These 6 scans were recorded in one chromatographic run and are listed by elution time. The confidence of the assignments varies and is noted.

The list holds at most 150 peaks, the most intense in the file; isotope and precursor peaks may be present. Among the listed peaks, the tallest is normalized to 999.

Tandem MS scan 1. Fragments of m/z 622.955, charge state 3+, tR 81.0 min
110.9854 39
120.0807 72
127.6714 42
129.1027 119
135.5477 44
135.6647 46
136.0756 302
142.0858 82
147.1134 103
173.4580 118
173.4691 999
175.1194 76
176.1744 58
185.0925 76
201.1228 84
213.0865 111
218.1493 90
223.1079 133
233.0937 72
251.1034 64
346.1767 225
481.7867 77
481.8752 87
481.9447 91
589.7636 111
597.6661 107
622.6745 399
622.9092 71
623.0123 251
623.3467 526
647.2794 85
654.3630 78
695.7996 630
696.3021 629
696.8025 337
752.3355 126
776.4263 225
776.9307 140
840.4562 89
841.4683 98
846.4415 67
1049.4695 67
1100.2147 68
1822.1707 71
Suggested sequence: YSLIPDEEEEK[Carboxymethyl]EEAK (moderate, 70%)
Labelled peaks: y1-H2O+ (129.10) | imm. Y (136.08) | y1+ (147.11) | internal-PD-CO (185.09) | y2-NH3+ (201.12) | internal-PD (213.09) | y2+ (218.15) | a2+ (223.11) | b2-H2O+ (233.09) | b2+ (251.10) | b3-H2O+ (346.18) | y9++ (589.76) | y10++ (647.28) | y11++ (695.80) | y11++ isotope (696.30) | y11++ 2nd isotope (696.80) | y12++ (752.34) | y8+ (1049.47)

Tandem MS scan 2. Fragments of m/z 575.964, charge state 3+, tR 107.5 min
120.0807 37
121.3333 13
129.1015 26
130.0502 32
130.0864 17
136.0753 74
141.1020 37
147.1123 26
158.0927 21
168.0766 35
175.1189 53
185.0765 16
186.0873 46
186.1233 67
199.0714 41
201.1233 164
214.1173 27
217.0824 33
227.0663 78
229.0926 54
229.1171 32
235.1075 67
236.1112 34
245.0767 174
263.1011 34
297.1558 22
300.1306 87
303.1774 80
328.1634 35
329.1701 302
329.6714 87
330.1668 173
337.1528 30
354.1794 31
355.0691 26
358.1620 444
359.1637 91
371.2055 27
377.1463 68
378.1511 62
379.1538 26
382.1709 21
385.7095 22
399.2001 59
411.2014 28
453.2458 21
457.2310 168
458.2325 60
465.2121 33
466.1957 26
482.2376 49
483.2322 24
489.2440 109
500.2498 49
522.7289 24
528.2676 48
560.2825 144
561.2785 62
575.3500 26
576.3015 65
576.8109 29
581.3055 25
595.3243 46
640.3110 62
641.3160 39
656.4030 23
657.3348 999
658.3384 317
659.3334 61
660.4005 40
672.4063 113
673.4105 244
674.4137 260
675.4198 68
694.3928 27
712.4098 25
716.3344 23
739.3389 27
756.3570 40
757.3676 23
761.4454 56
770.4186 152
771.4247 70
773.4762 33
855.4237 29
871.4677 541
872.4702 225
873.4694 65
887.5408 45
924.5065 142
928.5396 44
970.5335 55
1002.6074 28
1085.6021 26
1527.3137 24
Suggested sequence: [Formyl]-SELVANNVTLPAGEQR (strong, 85%); else S[Formyl]ELVANNVTLPAGEQR (very weak, 5%)
Labelled peaks under the best match: y1-NH3+ (158.09) | y1+ (175.12) | internal-AN (186.09) | internal-NV-CO (186.12) | internal-VT (201.12) | internal-NV (214.12) | a2+ (217.08) | b2-H2O+ (227.07) | internal-NN (229.09) | b2+ (245.08) | internal-ANN (300.13) | y2+ (303.18) | internal-NNV (328.16) | y6++ (329.17) | y6++ isotope (329.67) | a3+ (330.17) | b3+ (358.16) | b3+ isotope (359.16) | y7++ (385.71) | internal-VANN (399.20) | b4+ (457.23) | b4+ isotope (458.23) | y4+ (489.24) | b5+ (528.27) | y5+ (560.28) | y6-NH3+ (640.31) | y6-NH3+ isotope (641.32) | y6+ (657.33) | y6+ isotope (658.34) | b7+ (756.36) | y7+ (770.42) | y7+ isotope (771.42) | b8+ (855.42) | y8+ (871.47) | y8+ isotope (872.47) | y8+ 2nd isotope (873.47) | y9+ (970.53)

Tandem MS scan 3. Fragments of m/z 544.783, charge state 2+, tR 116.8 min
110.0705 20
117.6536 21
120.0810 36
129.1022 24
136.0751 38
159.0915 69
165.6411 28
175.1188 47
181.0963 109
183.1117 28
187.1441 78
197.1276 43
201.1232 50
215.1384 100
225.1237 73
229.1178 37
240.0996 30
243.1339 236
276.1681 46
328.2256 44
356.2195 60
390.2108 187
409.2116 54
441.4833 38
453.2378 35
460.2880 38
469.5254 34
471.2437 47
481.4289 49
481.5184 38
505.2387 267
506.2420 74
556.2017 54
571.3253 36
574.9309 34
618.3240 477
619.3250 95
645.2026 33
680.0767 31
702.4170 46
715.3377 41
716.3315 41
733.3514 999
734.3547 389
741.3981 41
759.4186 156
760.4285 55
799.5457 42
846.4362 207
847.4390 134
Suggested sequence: [Formyl]-TLLDIDNTR (strong, 85%)
Labelled peaks: y1+ (175.12) | internal-LD-CO (201.12) | a2+ (215.14) | b2-H2O+ (225.12) | internal-LD (229.12) | b2+ (243.13) | y2+ (276.17) | a3+ (328.23) | b3+ (356.22) | y3+ (390.21) | b4-H2O+ (453.24) | b4+ (471.24) | y4+ (505.24) | y4+ isotope (506.24) | y5+ (618.32) | y5+ isotope (619.33) | y6-H2O+ (715.34) | y6+ (733.35) | y6+ isotope (734.35) | y7+ (846.44) | y7+ isotope (847.44)

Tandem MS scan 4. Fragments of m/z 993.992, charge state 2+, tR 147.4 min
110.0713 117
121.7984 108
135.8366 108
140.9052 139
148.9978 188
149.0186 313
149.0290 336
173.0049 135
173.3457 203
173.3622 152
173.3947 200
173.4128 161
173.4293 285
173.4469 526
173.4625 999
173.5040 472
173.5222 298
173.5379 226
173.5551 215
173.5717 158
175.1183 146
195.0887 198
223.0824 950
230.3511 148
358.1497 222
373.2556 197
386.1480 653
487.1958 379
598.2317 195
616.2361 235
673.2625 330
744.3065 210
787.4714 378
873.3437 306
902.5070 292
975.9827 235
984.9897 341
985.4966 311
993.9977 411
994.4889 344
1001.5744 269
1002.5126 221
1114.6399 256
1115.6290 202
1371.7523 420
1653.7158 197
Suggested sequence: [Formyl]-GHYTEGAELVDSVLDVVR (strong, 90%)
Labelled peaks: imm. H (110.07) | y1+ (175.12) | a2+ (195.09) | b2+ (223.08) | a3+ (358.15) | y3+ (373.26) | b3+ (386.15) | b4+ (487.20) | b5-H2O+ (598.23) | b5+ (616.24) | b6+ (673.26) | b7+ (744.31) | y7+ (787.47) | b8+ (873.34) | y8+ (902.51) | prec-H2O++ (984.99) | prec-H2O++ isotope (985.50) | prec++ (994.00) | y9+ (1001.57) | y10+ (1114.64) | y13+ (1371.75)

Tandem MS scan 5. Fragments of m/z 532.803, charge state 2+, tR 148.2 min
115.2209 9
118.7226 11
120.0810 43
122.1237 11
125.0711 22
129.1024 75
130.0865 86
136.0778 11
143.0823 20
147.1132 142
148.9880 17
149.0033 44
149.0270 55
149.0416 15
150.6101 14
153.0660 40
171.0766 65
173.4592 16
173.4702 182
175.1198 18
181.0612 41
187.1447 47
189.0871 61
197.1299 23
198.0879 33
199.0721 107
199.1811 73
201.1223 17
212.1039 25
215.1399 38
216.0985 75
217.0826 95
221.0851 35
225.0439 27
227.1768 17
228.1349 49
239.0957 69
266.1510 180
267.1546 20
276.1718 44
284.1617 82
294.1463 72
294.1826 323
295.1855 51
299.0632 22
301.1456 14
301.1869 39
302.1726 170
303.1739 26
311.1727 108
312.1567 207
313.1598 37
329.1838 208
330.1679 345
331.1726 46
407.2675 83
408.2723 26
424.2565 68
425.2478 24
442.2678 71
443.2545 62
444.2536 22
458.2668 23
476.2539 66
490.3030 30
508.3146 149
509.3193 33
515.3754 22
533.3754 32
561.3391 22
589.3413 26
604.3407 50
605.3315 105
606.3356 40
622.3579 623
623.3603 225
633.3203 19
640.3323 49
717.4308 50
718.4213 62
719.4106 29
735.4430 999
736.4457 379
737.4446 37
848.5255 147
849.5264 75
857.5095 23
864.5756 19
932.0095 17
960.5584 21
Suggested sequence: [Formyl]-STLINTLFK (moderate, 75%); else S[Formyl]TLINTLFK (very weak, 10%)
Labelled peaks under the best match: imm. F (120.08) | y1-H2O+ (129.10) | y1-NH3+ (130.09) | y1+ (147.11) | internal-TL-CO (187.14) | a2+ (189.09) | internal-TL-H2O (197.13) | internal-NT-H2O (198.09) | b2-H2O+ (199.07) | internal-LI-CO (199.18) | internal-TL (215.14) | internal-NT (216.10) | b2+ (217.08) | internal-LI (227.18) | internal-IN (228.13) | y2-H2O+ (276.17) | y2+ (294.18) | y2+ isotope (295.19) | a3+ (302.17) | a3+ isotope (303.17) | internal-INT-H2O (311.17) | b3-H2O+ (312.16) | b3-H2O+ isotope (313.16) | internal-INT (329.18) | b3+ (330.17) | b3+ isotope (331.17) | y3+ (407.27) | y3+ isotope (408.27) | internal-TLIN (442.27) | b4+ (443.25) | b4+ isotope (444.25) | internal-NTLF (476.25) | y4-H2O+ (490.30) | y4+ (508.31) | y4+ isotope (509.32) | y5-NH3+ (605.33) | y5-NH3+ isotope (606.34) | y5+ (622.36) | y5+ isotope (623.36) | b6-H2O+ (640.33) | y6-H2O+ (717.43) | y6-NH3+ (718.42) | y6+ (735.44) | y6+ isotope (736.45) | y6+ 2nd isotope (737.44) | y7+ (848.53) | y7+ isotope (849.53)

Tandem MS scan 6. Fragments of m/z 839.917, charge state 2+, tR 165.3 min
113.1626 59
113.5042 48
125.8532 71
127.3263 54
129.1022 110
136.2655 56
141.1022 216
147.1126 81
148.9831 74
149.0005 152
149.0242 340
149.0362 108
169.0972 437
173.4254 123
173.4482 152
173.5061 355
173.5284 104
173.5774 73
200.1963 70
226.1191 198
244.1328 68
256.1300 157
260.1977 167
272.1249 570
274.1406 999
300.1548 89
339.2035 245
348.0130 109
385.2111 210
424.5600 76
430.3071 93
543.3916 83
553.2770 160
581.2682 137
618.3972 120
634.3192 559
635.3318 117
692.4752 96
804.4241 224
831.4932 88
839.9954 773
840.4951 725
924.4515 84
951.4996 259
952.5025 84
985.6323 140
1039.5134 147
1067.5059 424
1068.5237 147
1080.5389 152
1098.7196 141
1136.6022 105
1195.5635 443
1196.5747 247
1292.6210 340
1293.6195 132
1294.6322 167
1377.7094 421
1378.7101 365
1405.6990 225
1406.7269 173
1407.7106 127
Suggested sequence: unassigned

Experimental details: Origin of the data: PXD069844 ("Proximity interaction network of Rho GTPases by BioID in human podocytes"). This sample is of Homo sapiens origin. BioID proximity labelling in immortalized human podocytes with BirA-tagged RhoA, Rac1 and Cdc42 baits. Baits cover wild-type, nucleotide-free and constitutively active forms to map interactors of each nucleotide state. Sample conditions: material: immortalized podocytes, streptavidin pulldown; treatment: BioID bait Rac1; genotype: nucleotide-free mutant. Digestion of the proteins employed trypsin. Acquisition was done on Orbitrap Fusion.